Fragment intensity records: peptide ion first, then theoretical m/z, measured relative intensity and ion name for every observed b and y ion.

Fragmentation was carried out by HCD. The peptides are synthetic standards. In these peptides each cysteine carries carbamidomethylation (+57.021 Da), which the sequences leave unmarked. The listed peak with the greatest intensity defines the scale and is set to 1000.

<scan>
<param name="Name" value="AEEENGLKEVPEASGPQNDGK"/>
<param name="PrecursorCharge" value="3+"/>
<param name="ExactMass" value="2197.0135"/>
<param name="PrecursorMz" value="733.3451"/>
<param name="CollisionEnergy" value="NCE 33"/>
<mz>147.113 201.087 204.134 319.161 330.130 433.204 550.254 561.263 658.315 715.337 728.357 802.369 873.406 1000.458 1002.449 1099.501 1099.527</mz>
<relInt>199 429 270 113 91 129 511 95 383 702 118 492 412 498 306 1000 1000</relInt>
<ion>"y1" "b2" "y2" "y3" "b3" "y4" "y11^2+" "y5" "y6" "y7" "y14^2+" "y8" "y9" "b9" "y10" "y11" "b10"</ion>
</scan>

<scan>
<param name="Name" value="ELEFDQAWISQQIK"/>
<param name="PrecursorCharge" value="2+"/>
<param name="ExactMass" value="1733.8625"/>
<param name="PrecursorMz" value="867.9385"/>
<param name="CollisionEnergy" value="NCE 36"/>
<mz>147.113 243.134 260.197 372.177 388.255 516.314 519.245 603.346 634.272 716.430 762.330 833.368 902.509 973.547 1019.447 1101.605 1216.632 1363.700 1492.743</mz>
<relInt>151 484 140 193 203 136 20 1000 19 514 24 44 483 287 12 70 138 70 16</relInt>
<ion>"y1" "b2" "y2" "b3" "y3" "y4" "b4" "y5" "b5" "y6" "b6" "b7" "y7" "y8" "b8" "y9" "y10" "y11" "y12"</ion>
</scan>

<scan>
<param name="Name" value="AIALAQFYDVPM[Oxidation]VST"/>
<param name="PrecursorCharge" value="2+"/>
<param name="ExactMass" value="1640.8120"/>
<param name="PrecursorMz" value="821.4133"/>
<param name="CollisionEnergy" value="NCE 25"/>
<mz>120.066 185.128 207.098 256.166 306.166 369.250 440.287 453.201 550.254 568.345 649.323 715.414 764.349 878.477 927.413 993.504 1074.481 1092.572 1189.625 1202.540 1273.577 1336.661 1435.729</mz>
<relInt>22 63 146 190 34 115 143 23 1000 138 70 159 24 85 54 123 46 450 10 19 12 73 33</relInt>
<ion>"y1" "b2" "y2" "b3" "y3" "b4" "b5" "y4" "y5" "b6" "y6" "b7" "y7" "b8" "y8" "b9" "y9" "b10" "b11" "y10" "y11" "b12" "b13"</ion>
</scan>

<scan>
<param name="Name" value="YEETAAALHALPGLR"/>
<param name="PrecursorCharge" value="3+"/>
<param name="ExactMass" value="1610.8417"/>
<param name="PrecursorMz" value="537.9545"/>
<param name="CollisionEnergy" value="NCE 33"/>
<mz>175.119 293.113 382.232 438.774 442.277 474.293 509.811 545.330 555.361 595.854 626.398 660.375 724.896 763.457 876.541 947.578 1018.616</mz>
<relInt>320 675 455 176 712 214 301 377 343 458 752 1000 403 850 286 276 127</relInt>
<ion>"y1" "b2" "y7^2+" "y8^2+" "y4" "y9^2+" "y10^2+" "y11^2+" "y5" "y12^2+" "y6" "y13^2+" "y14^2+" "y7" "y8" "y9" "y10"</ion>
</scan>

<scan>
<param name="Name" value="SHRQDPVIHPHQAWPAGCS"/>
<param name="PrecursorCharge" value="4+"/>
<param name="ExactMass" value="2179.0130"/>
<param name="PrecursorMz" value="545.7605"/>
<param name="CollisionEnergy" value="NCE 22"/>
<mz>106.050 266.081 312.646 323.102 491.192 501.924 563.950 596.301 619.980 624.285 638.987 692.331 752.382 778.875 845.422 957.977</mz>
<relInt>307 301 271 115 274 209 877 328 790 108 757 84 470 116 1000 67</relInt>
<ion>"y1" "y2" "b5^2+" "y3" "y5" "b13^3+" "b14^3+" "b15^3+" "b16^3+" "b5" "b17^3+" "b18^3+" "b13^2+" "y14^2+" "b14^2+" "b17^2+"</ion>
</scan>

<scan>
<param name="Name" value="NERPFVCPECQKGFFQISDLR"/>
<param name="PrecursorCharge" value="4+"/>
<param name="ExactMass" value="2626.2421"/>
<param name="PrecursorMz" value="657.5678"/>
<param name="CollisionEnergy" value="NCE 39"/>
<mz>175.119 244.093 288.203 372.195 400.194 403.230 404.224 452.211 490.262 497.247 603.346 605.833 644.315 731.405 743.383 749.877 801.861 814.398 862.925 878.473 903.414 1025.542 1082.563 1129.510 1210.658 1289.540 1338.716 1417.599 1498.747 1627.790</mz>
<relInt>242 38 1000 37 150 48 12 18 215 13 196 27 346 89 371 31 19 24 35 107 112 49 223 31 85 7 12 15 17 9</relInt>
<ion>"y1" "b2" "y2" "b6^2+" "b3" "y3" "y10^3+" "b7^2+" "y4" "b4" "y5" "y10^2+" "b5" "y6" "b6" "y12^2+" "b13^2+" "y13^2+" "y14^2+" "y7" "b7" "y8" "y9" "b9" "y10" "b10" "y11" "b11" "y12" "y13"</ion>
</scan>

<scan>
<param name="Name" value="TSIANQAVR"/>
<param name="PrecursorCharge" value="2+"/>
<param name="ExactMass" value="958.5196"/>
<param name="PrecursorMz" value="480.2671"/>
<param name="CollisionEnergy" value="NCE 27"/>
<mz>175.119 189.087 274.187 294.167 302.171 329.685 345.224 373.208 386.227 429.743 473.283 487.251 587.326 615.310 658.363 686.347 771.447 858.479</mz>
<relInt>69 193 30 15 61 11 78 27 107 17 85 7 410 7 1000 4 406 86</relInt>
<ion>"y1" "b2" "y2" "y5^2+" "b3" "y6^2+" "y3" "b4" "y7^2+" "y8^2+" "y4" "b5" "y5" "b6" "y6" "b7" "y7" "y8"</ion>
</scan>

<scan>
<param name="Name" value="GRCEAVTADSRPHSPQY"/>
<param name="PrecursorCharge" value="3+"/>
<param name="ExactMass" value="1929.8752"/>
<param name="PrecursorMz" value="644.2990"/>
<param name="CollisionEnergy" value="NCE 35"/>
<mz>182.081 214.130 252.105 287.624 310.140 337.158 387.682 407.193 486.238 494.225 503.203 574.240 602.280 650.807 673.309 719.336 728.336 762.852 774.356 845.393 859.384 875.408 960.420 971.469 1086.496 1258.581</mz>
<relInt>326 127 60 110 151 80 164 540 118 110 162 483 478 125 359 726 118 1000 112 56 74 302 877 162 83 69</relInt>
<ion>"y1" "b2" "b4^2+" "b5^2+" "y2" "b6^2+" "b7^2+" "y3" "y8^2+" "y4" "b4" "b5" "b11^2+" "b12^2+" "b6" "b13^2+" "y6" "b14^2+" "b7" "b8" "y15^2+" "b16^2+" "b9" "y8" "y9" "y11"</ion>
</scan>

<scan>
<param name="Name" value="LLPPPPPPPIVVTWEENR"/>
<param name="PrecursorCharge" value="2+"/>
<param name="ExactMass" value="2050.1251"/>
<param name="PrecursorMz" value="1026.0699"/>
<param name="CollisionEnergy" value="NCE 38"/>
<mz>175.119 227.175 289.162 621.828 670.354 718.880 767.407 815.933 834.374 864.459 933.442 1032.511 1145.595 1242.648 1339.700 1436.753 1533.806 1630.859</mz>
<relInt>153 31 96 100 1000 555 424 130 147 86 128 122 36 280 279 219 126 50</relInt>
<ion>"y1" "b2" "y2" "y10^2+" "y11^2+" "y12^2+" "y13^2+" "y14^2+" "y6" "y15^2+" "y7" "y8" "y9" "y10" "y11" "y12" "y13" "y14"</ion>
</scan>

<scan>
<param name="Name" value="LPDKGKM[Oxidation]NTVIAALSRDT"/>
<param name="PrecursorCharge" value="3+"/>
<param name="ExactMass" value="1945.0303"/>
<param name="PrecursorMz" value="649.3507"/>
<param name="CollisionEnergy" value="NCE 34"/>
<mz>120.066 211.144 235.092 326.171 391.194 423.738 450.734 454.266 478.226 501.258 511.287 550.792 591.310 607.334 639.382 642.853 662.347 678.371 733.384 746.893 786.418 810.941 846.468 868.454 900.461 916.980 945.536 1046.584 1100.577 1160.627 1307.662</mz>
<relInt>25 83 11 46 29 11 28 39 203 99 25 191 271 35 30 14 559 19 1000 16 14 34 910 36 15 41 162 39 36 23 9</relInt>
<ion>"y1" "b2" "y2" "b3" "y3" "y8^2+" "b8^2+" "b4" "y4" "b9^2+" "b5" "b10^2+" "y5" "b11^2+" "b6" "b12^2+" "y6" "b13^2+" "y7" "y14^2+" "b7" "y15^2+" "y8" "y16^2+" "b8" "y17^2+" "y9" "y10" "b10" "y11" "y12"</ion>
</scan>